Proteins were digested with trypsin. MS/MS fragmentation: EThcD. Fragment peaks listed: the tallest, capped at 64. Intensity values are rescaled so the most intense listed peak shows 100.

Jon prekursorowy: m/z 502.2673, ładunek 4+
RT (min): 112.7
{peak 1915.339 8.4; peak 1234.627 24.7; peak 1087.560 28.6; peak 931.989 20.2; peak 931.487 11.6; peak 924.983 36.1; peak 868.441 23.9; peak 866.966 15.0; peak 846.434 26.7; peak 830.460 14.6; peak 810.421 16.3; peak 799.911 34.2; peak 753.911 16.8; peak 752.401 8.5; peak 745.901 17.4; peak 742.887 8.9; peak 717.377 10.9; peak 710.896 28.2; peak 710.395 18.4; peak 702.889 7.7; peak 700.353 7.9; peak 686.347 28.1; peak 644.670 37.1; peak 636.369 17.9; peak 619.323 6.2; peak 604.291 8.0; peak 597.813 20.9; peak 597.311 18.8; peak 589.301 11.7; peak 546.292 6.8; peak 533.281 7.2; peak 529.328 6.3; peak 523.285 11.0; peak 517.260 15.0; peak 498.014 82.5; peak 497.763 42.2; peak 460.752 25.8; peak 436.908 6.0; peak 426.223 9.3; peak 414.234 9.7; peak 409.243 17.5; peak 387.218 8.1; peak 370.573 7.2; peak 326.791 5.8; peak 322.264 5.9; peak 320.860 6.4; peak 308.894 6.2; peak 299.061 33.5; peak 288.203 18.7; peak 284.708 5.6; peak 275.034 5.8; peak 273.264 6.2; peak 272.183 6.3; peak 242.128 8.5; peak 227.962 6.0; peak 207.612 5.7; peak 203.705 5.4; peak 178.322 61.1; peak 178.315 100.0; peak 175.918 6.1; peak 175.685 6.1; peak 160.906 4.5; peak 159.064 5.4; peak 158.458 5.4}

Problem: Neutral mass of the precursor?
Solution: Evaluating 4 × (m/z − 1.00728) gives 2005.040 Da.

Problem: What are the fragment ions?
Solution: 288.203 (y2); 533.281 (y8^2+); 597.311 (y9^2+); 710.395 (y11^2+); 753.911 (y12^2+); 272.183 (z2); 409.243 (z3); 523.285 (z4); 636.369 (z5); 387.218 (z6^2+); 460.752 (z7^2+); 589.301 (z9^2+); 745.901 (z12^2+); 810.421 (z13^2+); 866.966 (z14^2+); 931.487 (z15^2+); 700.353 (b6); 517.260 (c4); 604.291 (c5); 717.377 (c6); 830.460 (c7); 1087.560 (c9); 1234.627 (c10); 686.347 (c11^2+); 742.887 (c12^2+); 799.911 (c13^2+); 868.441 (c14^2+); 924.983 (c15^2+); 497.763 (p-18^4+); 498.014 (p-17^4+); 597.813 (y9^2+ iso1); 710.896 (y11^2+ iso1); 931.989 (z15^2+ iso1)

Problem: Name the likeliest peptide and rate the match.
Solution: QELESLLQEFHINHIR (99%)

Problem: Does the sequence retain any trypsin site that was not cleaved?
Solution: Missed cleavages: none.

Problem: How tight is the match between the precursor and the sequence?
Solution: Calculated m/z: 502.2668; error: +1.0 ppm.